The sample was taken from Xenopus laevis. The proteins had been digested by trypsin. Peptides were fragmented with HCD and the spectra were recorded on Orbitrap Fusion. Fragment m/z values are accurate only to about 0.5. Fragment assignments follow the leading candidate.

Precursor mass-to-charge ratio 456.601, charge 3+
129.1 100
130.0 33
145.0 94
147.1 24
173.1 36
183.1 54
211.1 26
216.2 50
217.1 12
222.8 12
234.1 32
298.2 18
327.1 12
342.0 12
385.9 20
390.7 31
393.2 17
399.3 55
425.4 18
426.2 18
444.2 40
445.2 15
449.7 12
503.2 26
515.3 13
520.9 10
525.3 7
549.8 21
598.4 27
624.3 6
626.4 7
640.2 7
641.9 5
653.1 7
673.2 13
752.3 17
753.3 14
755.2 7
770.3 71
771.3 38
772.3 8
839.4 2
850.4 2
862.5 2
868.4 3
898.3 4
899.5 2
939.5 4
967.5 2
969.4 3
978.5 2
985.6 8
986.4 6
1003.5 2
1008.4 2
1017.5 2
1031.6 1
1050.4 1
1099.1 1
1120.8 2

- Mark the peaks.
  147.1 y1; 234.1 y2; 444.2 y4; 222.8 y4++; 515.3 y5; 673.2 y7; 770.3 y8; 385.9 y8++; 449.7 y9++; 985.6 y10; 549.8 y11++; 399.3 y12+++; 173.1 b2; 129.1 y1-H2O; 426.2 y4-H2O; 967.5 y10-H2O; 145.0 a2; 598.4 b6 or y12++; 445.2 y4 13C; 771.3 y8 13C; 986.4 y10 13C

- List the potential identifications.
  * TAPLSKPSAAPLSK, secure

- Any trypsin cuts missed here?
  None were missed.

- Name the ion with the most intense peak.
  The m/z 129.1 peak is y1-H2O, meaning the last residue (K), charge 1+ after loss of water.

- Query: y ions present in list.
  y1, y2, y4, y5, y7, y8, y9, y10, y11 and y12.